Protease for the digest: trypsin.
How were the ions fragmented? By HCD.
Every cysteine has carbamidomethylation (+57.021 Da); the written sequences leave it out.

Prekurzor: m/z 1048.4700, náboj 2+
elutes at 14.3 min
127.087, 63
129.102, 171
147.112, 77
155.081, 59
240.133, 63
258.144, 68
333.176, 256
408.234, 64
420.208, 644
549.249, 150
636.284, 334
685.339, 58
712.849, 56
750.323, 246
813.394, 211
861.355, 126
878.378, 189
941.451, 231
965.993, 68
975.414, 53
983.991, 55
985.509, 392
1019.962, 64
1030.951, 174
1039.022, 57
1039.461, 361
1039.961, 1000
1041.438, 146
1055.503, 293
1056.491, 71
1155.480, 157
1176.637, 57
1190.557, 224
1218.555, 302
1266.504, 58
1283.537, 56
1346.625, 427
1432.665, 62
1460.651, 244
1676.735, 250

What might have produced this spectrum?
GPPRNYQQNYQNSESGEK
Certainty: firm

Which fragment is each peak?
147.11 is y1, 333.18 is y3, 420.21 is y4, 549.25 is y5, 636.28 is y6, 750.32 is y7, 878.38 is y8, 1041.44 is y9, 1155.48 is y10, 1283.54 is y11, 1019.96 is y17++, 155.08 is b2, 408.23 is b4, 685.34 is b6, 813.39 is b7, 941.45 is b8, 1055.50 is b9, 1218.56 is b10, 1346.63 is b11, 1460.65 is b12, 1676.74 is b14, 975.41 is b17++, 129.10 is y1-H2O, 258.14 is y2-H2O, 861.36 is y8-NH3, 1266.50 is y11-NH3, 127.09 is a2, 1432.67 is a12, 1039.46 is precursor-H2O++, 1039.96 is precursor-NH3++

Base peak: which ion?
m/z 1039.961 corresponds to precursor-NH3++, i.e. the whole peptide after loss of ammonia.

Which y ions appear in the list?
y1, y3, y4, y5, y6, y7, y8, y9, y10, y11 and y17.

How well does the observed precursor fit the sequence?
Error in ppm: -4.8 (calculated m/z 1048.4750).